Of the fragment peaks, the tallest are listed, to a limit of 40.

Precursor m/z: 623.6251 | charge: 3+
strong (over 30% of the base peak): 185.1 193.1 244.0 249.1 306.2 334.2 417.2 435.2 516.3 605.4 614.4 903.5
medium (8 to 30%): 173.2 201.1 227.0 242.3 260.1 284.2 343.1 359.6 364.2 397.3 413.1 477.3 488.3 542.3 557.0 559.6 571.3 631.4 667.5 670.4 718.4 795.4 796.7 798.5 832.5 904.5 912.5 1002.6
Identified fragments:
* 185.1 = y1
* 284.2 = y2
* 413.1 = y3
* 542.3 = y4
* 670.4 = y5
* 798.5 = y6
* 796.7 = y13 2+
* 667.5 = y11-H2O 2+
* 795.4 = b7-H2O
* 249.1 = a2
Best match: FELQHGTEEQQEEVR[Label:13C(6)15N(4)]
Match probability: 99%
PTMs: a heavy SILAC label on R15; Chemical formula: C72[13C]6H119N19[15N]4O30; Intensity explained: 20%; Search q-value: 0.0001; Protein: Pre-mRNA-processing factor 6 (PRPF6, O94906); Residues: 884-898

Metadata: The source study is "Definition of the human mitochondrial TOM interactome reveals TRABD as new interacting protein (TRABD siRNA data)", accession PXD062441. Source organism: Homo sapiens. Recorded for this sample: strain: HEK293 Flp-In T-REx; material: whole cell lysate; medium: SILAC DMEM high glucose with 10% dialyzed FBS; time: 72 h after siRNA transfection; silac mix: TRABD siRNA versus non-targeting siRNA. The protease used was trypsin. These are HCD spectra acquired on Orbitrap Ascend. MS2 resolution: low (0.5 m/z tolerance).